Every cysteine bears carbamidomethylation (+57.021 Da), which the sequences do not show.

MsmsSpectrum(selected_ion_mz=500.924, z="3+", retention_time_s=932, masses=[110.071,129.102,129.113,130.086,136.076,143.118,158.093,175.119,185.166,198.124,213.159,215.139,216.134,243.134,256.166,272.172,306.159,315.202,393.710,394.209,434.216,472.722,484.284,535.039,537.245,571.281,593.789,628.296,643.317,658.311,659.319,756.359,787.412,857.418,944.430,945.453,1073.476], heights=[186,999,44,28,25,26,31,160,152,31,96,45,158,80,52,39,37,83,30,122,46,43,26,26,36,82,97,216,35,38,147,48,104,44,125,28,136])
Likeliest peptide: SKVLESTQGHQMR
Certainty: near certain, 99%
Monoisotopic mass: 1499.7515 Da
Intensity explained: 54%
Bond coverage: 11 of 12
Protein match: Coactosin-like protein (DPMN_149713, A0A9D4J1C8)
Residues: 143-155
Taxon: Dreissena polymorpha
Ion assignments: {"110.071": "immonium H", "129.113": "immonium R", "158.093": "y1-17", "175.119": "y1", "185.166": "internal VL-28", "198.124": "b2-18", "213.159": "internal VL", "215.139": "internal LE-28", "216.134": "b2", "243.134": "internal LE", "306.159": "y2", "315.202": "b3", "434.216": "y3", "472.722": "y8^2", "537.245": "y9^2", "571.281": "y4", "593.789": "y10^2", "628.296": "y5", "643.317": "y11^2", "756.359": "y6", "857.418": "y7", "944.430": "y8", "1073.476": "y9"}

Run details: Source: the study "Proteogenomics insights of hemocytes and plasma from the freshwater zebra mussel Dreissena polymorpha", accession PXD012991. Organism: Dreissena polymorpha. The protein sample was treated with trypsin for digestion. Instrument: Q Exactive.